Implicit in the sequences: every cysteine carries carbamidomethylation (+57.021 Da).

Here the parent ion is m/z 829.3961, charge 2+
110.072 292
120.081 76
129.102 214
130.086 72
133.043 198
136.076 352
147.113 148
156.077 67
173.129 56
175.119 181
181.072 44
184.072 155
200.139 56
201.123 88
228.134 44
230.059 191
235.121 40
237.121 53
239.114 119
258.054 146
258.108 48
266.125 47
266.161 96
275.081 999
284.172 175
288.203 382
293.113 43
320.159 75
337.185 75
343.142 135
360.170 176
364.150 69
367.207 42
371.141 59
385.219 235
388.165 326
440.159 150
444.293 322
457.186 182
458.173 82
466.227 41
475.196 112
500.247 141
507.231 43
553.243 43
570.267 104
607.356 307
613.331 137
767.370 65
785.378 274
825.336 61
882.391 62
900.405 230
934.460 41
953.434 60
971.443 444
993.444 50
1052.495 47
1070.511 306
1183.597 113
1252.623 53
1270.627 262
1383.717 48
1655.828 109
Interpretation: CNISLVAN[+0.9840]GDIDTHK, probability 99%
Explained intensity: 66%
Backbone bonds with an ion: 12 of 14
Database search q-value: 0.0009
Measured neutral mass: 1656.778 Da
Marked peaks: 110.072 [imm. H], 129.102 [y(1)-H2O], 130.086 [y(1)-NH3], 133.043 [a(1)], 147.113 [y(1)], 173.129 [internal IS-CO], 200.139 [internal NI-CO], 201.123 [internal IS], 228.134 [internal NI], 239.114 [internal TH], 258.054 [b(2)-NH3], 266.161 [y(2)-H2O], 275.081 [b(2)], 284.172 [y(2)], 360.170 [a(3)], 367.207 [y(3)-H2O], 371.141 [b(3)-NH3], 385.219 [y(3)], 388.165 [b(3)], 457.186 [b(4)-H2O], 458.173 [b(4)-NH3], 475.196 [b(4)], 500.247 [y(4)], 570.267 [b(5)-H2O], 613.331 [y(5)], 767.370 [y(7)-H2O], 785.378 [y(7)], 882.391 [y(8)-H2O], 900.405 [y(8)], 953.434 [y(9)-H2O], 971.443 [y(9)], 1052.495 [y(10)-H2O], 1070.511 [y(10)], 1183.597 [y(11)], 1252.623 [y(12)-H2O], 1270.627 [y(12)], 1383.717 [y(13)]

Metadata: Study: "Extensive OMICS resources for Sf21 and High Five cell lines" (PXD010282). The study's record names Spodoptera frugiperda and Trichoplusia ni. Conditions of this sample: strain: Sf21; material: cells; extract: tryptic peptides, high pH reversed-phase prefractionated; method: MaxQuant Andromeda peak list, HCD FTMS. Proteins were cut into peptides with trypsin. Fragment peaks have been charge-reduced to 1+ wherever their charge could be determined.